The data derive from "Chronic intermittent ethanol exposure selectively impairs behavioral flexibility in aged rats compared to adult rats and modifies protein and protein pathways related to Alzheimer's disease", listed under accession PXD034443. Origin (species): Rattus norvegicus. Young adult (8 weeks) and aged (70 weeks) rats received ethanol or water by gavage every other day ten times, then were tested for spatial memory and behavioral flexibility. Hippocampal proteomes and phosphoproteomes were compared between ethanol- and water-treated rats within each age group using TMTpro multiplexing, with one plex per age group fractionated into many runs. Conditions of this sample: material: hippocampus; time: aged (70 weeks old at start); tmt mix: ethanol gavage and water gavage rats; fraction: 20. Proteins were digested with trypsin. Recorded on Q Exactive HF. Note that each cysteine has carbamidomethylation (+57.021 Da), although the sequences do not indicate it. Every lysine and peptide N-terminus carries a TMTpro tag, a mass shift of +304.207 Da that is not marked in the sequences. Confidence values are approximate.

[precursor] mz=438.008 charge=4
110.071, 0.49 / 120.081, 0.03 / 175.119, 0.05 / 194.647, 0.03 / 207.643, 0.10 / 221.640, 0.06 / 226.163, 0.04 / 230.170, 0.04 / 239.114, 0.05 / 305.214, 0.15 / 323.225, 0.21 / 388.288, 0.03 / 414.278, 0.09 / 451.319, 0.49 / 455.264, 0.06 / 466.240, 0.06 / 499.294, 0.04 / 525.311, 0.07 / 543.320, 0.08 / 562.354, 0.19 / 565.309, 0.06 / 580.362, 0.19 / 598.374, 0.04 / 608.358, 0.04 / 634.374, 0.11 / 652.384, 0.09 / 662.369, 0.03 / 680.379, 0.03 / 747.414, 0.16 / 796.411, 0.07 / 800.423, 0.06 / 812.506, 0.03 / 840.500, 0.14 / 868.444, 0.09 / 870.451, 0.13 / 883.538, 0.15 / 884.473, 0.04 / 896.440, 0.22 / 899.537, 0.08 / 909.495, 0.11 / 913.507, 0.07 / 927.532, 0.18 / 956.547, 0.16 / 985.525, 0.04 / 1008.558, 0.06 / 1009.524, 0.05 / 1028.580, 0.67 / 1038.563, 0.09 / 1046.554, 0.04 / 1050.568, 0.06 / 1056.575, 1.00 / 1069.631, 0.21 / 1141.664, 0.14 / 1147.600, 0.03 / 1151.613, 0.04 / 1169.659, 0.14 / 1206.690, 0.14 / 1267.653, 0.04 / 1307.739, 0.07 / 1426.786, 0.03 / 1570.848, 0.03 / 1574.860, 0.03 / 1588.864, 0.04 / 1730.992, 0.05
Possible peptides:
1) HRIESELEK (99%)
Mods: only the fixed ones
Formula: C64[13C]14H131N17[15N]4O23
Theoretical neutral mass: 1748.0078 Da
Matched intensity: 57%
Bonds covered: 8 of 8
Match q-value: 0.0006
Protein's organism: Rattus norvegicus
Neutral mass: 1748.003 Da
Order not fixed by the main ion series: none
Marked peaks:
- y1, 451.319
- y1 2+, 226.163
- y2, 580.362
- y5 2+, 455.264
- y6, 1038.563
- y8, 1307.739
- b1 2+, 221.640
- b2, 598.374
- b4, 840.500
- b5, 927.532
- b6, 1056.575
- b7, 1169.659
- y2-H2O, 562.354
- a1, 414.278
- a4, 812.506
- a5, 899.537
- a6, 1028.580
- a7, 1141.664
- imm(H), 110.071
- whole tag, 305.214